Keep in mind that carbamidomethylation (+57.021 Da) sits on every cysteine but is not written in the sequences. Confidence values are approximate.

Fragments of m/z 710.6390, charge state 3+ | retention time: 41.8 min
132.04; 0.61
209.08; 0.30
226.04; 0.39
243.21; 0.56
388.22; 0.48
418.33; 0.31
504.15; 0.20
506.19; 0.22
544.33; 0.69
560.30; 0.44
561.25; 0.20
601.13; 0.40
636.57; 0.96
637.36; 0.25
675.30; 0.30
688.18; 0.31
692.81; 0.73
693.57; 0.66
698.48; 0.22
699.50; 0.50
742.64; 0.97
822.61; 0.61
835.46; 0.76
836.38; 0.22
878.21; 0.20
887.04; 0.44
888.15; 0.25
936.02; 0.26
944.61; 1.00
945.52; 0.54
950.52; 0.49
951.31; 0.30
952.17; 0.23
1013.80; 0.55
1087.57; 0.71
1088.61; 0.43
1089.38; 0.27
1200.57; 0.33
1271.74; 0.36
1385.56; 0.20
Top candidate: NQDECVIALHDCN(+0.98)GDVNR
Certainty: 0.95
Next best: none
Mods: deamidation on N13
Formula: C83H132N28O34S2
Mass error: +2.3 ppm
Intensity explained: 65%
Protein: Ubiquitin-associated protein 2-like (UBAP2L, Q14157)
Protein positions: 64-81
Neutral mass: 2128.895 Da
Order not fixed by the main ion series: N1-Q2, G14-D15, V16-R18
Assigned peaks:
- b(2), 243.21
- y(3), 388.22
- y(7)++, 418.33
- y(9)++, 544.33
- y(5), 560.30
- y(5) isotope, 561.25
- y(10)++, 601.13
- y(11)++, 636.57
- y(6), 675.30
- y(12)++, 692.81
- y(13)++, 742.64
- y(14)++, 822.61
- y(7), 835.46
- y(7) isotope, 836.38
- y(15)-H2O++, 878.21
- y(15)++, 887.04
- y(16)++, 944.61
- y(8), 950.52
- y(9), 1087.57
- y(9) isotope, 1088.61
- y(10), 1200.57
- y(11), 1271.74

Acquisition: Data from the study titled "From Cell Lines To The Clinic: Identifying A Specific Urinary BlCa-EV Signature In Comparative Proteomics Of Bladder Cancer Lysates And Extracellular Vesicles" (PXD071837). The specimen is from Homo sapiens. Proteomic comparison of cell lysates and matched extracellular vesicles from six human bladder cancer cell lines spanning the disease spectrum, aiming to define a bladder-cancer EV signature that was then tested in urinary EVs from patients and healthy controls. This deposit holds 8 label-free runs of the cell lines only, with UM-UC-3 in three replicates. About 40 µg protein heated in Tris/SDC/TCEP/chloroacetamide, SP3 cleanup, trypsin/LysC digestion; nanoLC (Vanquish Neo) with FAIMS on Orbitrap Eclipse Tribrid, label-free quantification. Peptides were produced with trypsin as the protease. Fragmentation was carried out by HCD, with Orbitrap Eclipse as the instrument. Fragments were measured at unit resolution, so match them within 0.5 m/z.